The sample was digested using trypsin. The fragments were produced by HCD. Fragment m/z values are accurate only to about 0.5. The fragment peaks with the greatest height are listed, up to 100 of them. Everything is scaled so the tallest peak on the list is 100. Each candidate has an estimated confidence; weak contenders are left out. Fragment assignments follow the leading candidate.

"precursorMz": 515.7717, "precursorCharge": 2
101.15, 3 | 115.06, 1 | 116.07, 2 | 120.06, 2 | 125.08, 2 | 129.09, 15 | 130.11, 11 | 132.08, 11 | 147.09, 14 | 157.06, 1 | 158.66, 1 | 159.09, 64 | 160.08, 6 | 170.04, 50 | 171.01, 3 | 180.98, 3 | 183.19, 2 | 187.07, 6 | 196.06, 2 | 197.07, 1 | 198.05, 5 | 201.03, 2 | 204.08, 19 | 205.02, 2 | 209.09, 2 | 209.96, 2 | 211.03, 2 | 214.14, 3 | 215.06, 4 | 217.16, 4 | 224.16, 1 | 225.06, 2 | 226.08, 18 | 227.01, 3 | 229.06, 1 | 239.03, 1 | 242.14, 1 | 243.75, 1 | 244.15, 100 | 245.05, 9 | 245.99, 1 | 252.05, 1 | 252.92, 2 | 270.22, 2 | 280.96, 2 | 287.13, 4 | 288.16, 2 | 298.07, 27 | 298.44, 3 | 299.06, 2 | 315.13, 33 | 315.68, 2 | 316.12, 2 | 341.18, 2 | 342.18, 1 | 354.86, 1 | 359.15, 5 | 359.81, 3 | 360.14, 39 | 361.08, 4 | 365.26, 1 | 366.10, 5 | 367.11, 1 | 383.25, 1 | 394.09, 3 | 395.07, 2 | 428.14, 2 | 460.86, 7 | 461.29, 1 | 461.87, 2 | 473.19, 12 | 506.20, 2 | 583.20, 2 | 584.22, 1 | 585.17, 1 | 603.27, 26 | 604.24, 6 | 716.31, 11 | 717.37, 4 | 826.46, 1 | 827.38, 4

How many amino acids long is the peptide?
Its length is 8 residues.

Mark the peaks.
{"y1 +K": 147.09, "y2 +P": 244.15, "y3 +D": 359.15, "y5 +PF": 603.27, "y6 +I": 716.31, "b2 +WQ": 315.13, "y1-H2O": 129.09, "y2-H2O": 226.08, "y7-NH3": 827.38, "b2-NH3": 298.07, "a2": 287.13, "immonium F": 120.06, "y5 M+1": 604.24, "y6 M+1": 717.37}

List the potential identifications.
WQIPFDPK
How sure: secure

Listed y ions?
y1, y2, y3, y5 and y6.

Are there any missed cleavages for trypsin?
None were missed.

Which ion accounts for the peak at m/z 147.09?
The signal at m/z 147.09 is annotated y1: the last residue (K), charge 1+.

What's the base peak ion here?
At m/z 244.15: y2, corresponding to the last 2 residues (PK), charge 1+.